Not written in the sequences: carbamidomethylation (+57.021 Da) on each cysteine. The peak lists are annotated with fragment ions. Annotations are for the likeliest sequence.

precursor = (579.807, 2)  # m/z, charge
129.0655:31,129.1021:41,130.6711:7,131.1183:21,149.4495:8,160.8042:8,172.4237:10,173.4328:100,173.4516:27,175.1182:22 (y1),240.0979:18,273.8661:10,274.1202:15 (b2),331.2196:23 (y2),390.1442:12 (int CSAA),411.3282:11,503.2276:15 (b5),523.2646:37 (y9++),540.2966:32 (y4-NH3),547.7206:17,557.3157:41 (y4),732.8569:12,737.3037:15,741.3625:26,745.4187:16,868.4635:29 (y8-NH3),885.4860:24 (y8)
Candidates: {"LCSAAVPERR": "confident, 99%"}
Formula: C47H83N17O15S
Matched intensity: 40%
Cleavages seen: 6 of 9
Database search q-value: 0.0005
Source protein: Centrosomal protein of 72 kDa (Cep72, Q9D3R3)
Protein positions: 405-414
Organism: Mus musculus
Measured neutral mass: 1157.599 Da
Residues whose order the peaks leave open: S3-A5, P7-E8

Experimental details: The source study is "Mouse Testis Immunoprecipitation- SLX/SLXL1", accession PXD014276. Biological source: Mus musculus. The proteins underwent trypsin digestion. The method of fragmentation was HCD.